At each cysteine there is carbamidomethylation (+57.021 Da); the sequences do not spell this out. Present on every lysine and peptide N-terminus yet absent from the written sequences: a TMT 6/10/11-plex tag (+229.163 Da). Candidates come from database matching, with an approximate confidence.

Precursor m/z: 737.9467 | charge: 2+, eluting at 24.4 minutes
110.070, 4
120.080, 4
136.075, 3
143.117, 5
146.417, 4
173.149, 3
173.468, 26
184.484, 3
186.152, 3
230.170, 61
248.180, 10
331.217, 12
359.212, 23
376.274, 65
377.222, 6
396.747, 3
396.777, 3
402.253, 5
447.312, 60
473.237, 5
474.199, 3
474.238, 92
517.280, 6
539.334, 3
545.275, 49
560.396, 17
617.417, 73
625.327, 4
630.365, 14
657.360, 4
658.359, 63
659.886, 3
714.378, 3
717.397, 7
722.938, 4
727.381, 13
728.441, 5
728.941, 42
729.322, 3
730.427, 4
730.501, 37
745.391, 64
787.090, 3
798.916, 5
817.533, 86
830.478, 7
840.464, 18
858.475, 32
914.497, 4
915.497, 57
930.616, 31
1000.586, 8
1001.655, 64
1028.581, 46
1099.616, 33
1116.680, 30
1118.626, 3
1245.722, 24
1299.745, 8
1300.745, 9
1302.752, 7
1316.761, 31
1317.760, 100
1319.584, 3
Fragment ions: 376.274 (y1) | 447.312 (y2) | 560.396 (y3) | 617.417 (y4) | 730.501 (y5) | 817.533 (y6) | 930.616 (y7) | 1001.655 (y8) | 1116.680 (y9) | 359.212 (b1) | 474.238 (b2) | 545.275 (b3) | 658.359 (b4) | 745.391 (b5) | 858.475 (b6) | 915.497 (b7) | 1028.581 (b8) | 1099.616 (b9) | 727.381 (b5-H2O) | 840.464 (b6-H2O) | 331.217 (a1) | 517.280 (a3) | 630.365 (a4) | 717.397 (a5) | 830.478 (a6) | 1000.586 (a8) | 728.941 (parent-H2O^2) | 230.170 (tag ion)
Best match: EDALSLGIAK (confident)
Modified residues: only the fixed ones
Formula: C60[13C]8H117N13[15N]2O20
Calculated mass: 1473.8808 Da
Precursor error: -1.3 ppm
Intensity explained: 78%
Cleavages seen: 9 of 9
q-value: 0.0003
From protein: Endo-1,3(4)-beta-glucanase-like protein (CTHT_0052110, G0SDK5)
Taxon: Chaetomium thermophilum
Measured neutral mass: 1473.879 Da
Residues whose order the peaks leave open: none

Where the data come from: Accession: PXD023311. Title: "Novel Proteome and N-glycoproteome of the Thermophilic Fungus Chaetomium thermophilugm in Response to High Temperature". Sample organism: Thermochaetoides thermophila. Sample conditions: strain: CGMCC 3.17990; material: mycelium; medium: CCM medium; time: 3 days growth; temperature: 30, 50 and 55 °C mixed in one TMT set; fraction: 1. Protein cleavage by trypsin. Measured on Q Exactive Plus (HCD).